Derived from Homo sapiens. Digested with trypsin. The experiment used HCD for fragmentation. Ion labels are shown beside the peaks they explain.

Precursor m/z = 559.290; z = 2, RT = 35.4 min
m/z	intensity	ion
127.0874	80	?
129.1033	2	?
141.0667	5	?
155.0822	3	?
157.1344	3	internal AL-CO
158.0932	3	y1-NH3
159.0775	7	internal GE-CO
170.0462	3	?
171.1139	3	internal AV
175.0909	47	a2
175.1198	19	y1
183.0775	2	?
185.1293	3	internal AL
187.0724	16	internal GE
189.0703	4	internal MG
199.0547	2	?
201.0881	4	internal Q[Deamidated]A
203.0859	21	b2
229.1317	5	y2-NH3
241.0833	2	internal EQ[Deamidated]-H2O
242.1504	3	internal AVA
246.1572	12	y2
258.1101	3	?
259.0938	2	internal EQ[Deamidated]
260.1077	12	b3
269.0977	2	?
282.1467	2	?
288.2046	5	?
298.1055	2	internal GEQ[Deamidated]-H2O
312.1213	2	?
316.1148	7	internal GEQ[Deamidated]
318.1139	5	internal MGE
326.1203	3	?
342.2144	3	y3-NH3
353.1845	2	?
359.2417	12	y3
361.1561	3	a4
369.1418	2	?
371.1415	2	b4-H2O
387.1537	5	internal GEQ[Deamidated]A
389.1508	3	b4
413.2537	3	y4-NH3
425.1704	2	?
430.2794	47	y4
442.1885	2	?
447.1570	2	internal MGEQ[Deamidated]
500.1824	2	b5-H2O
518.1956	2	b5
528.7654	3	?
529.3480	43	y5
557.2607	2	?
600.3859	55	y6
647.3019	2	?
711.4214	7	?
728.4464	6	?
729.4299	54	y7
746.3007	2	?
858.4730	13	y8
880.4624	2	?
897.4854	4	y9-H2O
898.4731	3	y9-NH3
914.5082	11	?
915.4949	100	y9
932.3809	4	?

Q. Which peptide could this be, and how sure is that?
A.
1. AMGEQ[Deamidated]AVALAR, very strong

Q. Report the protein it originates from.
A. Propionyl-CoA carboxylase alpha chain, mitochondrial (PCCA, P05165), residues 315 to 325.

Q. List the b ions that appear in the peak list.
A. b2, b3, b4 and b5.

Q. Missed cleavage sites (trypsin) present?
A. Missed cleavages: none.

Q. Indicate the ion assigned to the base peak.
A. The identity of the m/z 915.4949 peak is y9: the last 9 residues (GEQAVALAR), charge 1+.